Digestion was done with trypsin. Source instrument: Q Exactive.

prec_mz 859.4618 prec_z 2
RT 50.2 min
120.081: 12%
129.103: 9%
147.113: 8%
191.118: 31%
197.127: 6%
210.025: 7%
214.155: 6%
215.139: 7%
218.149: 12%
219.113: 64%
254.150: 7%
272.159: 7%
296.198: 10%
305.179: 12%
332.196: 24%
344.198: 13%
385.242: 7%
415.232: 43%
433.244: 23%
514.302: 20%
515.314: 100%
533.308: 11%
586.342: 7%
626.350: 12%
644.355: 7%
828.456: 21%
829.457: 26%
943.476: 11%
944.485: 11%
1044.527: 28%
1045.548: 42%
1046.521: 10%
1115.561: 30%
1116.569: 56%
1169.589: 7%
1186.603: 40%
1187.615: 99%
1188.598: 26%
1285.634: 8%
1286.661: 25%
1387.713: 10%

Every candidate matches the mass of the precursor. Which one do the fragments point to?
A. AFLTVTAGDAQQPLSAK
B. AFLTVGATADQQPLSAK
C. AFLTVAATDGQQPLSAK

C
Matched b and y fragment ions: 8 for A, 8 for B and 12 for C.

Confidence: 99%
Assignments: 147.113 y1 | 218.149 y2 | 305.179 y3 | 515.314 y5 | 828.456 y8 | 943.476 y9 | 1044.527 y10 | 1115.561 y11 | 1186.603 y12 | 219.113 b2 | 332.196 b3 | 433.244 b4 | 129.103 y1-H2O | 626.350 y6-NH3 | 1169.589 y12-NH3 | 415.232 b4-H2O | 514.302 b5-H2O | 191.118 a2 | 197.127 LT-H2O internal | 215.139 LT internal | 254.150 TVA-H2O internal | 272.159 TVA internal | 385.242 LTVA internal | 120.081 imm. F | 944.485 y9 M+1